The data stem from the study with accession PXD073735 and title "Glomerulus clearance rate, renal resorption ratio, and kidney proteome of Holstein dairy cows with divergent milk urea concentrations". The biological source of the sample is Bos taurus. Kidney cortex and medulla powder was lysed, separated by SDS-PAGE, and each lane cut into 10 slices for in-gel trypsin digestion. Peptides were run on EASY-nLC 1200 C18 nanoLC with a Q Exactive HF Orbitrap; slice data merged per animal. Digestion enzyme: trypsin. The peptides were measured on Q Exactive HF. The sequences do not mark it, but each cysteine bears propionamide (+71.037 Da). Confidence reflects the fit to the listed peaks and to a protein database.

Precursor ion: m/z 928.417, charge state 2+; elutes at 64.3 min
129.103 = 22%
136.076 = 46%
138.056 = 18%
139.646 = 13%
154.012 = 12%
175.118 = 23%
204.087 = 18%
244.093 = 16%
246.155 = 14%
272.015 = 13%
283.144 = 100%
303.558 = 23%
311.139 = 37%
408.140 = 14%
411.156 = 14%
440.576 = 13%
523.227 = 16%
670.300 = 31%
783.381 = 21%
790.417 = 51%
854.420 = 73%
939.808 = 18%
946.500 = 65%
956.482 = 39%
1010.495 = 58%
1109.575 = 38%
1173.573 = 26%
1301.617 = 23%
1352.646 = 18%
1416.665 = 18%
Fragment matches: 175.118 -> y1, 523.227 -> y4, 670.300 -> y5, 783.381 -> y6, 854.420 -> y7, 1010.495 -> y9, 1173.573 -> y10, 1301.617 -> y11, 1416.665 -> y12, 311.139 -> b2, 790.417 -> y7-CH4SO, 1109.575 -> y10-CH4SO, 283.144 -> a2, 244.093 -> DQ internal, 408.140 -> YED internal, 136.076 -> immonium Y
Rank 1: FYEDQYGVALFNSM[Oxidation]R [99%]
Molecular formula: C84H118N20O26S
Calculated monoisotopic mass: 1854.8247 Da
Share of listed intensity explained: 66%
Backbone bonds with an ion: 10 of 14
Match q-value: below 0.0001
Species: Bos taurus